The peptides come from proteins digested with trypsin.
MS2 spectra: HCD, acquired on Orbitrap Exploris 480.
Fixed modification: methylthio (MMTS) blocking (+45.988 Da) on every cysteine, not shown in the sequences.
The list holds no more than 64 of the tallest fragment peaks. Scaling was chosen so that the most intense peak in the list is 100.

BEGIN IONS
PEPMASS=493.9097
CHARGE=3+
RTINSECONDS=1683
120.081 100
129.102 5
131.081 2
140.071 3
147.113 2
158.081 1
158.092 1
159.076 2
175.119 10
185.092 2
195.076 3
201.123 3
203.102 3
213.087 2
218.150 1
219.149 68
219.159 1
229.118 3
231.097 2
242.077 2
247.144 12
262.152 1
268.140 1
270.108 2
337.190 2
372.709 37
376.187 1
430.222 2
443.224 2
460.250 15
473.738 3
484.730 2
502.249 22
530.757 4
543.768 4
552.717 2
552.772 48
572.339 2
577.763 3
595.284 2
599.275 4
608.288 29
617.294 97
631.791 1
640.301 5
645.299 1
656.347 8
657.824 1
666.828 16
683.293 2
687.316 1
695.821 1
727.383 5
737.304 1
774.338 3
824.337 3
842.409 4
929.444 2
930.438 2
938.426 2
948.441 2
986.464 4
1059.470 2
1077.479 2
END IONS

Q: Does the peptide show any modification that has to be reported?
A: No.

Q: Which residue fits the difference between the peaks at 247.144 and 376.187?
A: Spacing 129.043 -> glutamate (E), residue mass 129.043.

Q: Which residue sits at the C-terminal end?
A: Residue: arginine (R).

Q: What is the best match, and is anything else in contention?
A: FVETGSDAGRPTSR
How sure: 0.99

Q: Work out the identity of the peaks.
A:
- y1, 175.119
- y2, 262.152
- y4, 460.250
- y6 2+, 337.190
- y7 2+, 372.709
- y8 2+, 430.222
- y9 2+, 473.738
- y10 2+, 502.249
- y11 2+, 552.772
- y12 2+, 617.294
- y13 2+, 666.828
- b2, 247.144
- b3, 376.187
- y1-NH3, 158.092
- y4-NH3, 443.224
- y6-NH3, 656.347
- y7-NH3, 727.383
- y8-NH3, 842.409
- y9-NH3, 929.444
- y10-NH3, 986.464
- y11-H2O 2+, 543.768
- y12-H2O 2+, 608.288
- y13-H2O 2+, 657.824
- a2, 219.149
- int. TG-CO, 131.081
- int. TG, 159.076
- int. VE-CO, 201.123
- int. ET-CO, 203.102
- int. ET-H2O, 213.087
- int. VE, 229.118
- int. ET, 231.097
- imm(F), 120.081